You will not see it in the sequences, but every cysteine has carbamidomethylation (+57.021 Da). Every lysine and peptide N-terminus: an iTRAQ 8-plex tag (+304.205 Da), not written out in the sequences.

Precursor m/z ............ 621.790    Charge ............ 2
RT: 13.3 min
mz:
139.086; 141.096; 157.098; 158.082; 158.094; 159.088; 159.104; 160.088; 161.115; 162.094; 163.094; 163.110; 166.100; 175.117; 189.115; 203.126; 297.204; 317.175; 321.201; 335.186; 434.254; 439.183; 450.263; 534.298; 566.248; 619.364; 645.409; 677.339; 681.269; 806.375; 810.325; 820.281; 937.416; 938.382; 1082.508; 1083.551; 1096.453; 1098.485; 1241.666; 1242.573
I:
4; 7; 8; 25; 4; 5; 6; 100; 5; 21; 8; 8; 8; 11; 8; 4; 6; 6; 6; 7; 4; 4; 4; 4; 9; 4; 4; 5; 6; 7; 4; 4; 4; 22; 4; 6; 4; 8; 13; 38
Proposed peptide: QEDEMMR
Confidence: probable
Elemental formula: C42[13C]7H83N14[15N]O18S2
Explained intensity: 21%
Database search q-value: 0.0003
From protein: Actin-related protein 2/3 complex subunit 3 (Arpc3, Q9JM76)
Position in protein: 124-130
Species: Mus musculus
Measured neutral mass: 1241.565 Da
Peaks accounted for: 175.117 (y1); 566.248 (y4); 681.269 (y5); 810.325 (y6); 677.339 (b3); 806.375 (b4); 937.416 (b5); 158.094 (y1-17); 1242.573 (precursor)

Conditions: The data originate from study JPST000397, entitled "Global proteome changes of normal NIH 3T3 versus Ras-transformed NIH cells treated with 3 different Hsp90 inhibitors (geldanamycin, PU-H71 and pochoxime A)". organism=Mus musculus. Cell pellets after 24 h inhibitor or DMSO treatment; tryptic digestion, iTRAQ 8-plex labelling, peptide fractionation, LC-MS/MS on TripleTOF 5600, quantification with ProteinPilot. The sample: material: cultured fibroblast cells; time: 24 h treatment; medium: DMEM with 10% fetal bovine serum; mixed in run: normal NIH-3T3 and Ras-transformed NIH-3T3 cells treated with vehicle (DMSO), geldanamycin, PU-H71 or pochoxime A. Digested with trypsin. Data acquired on TripleTOF 5600.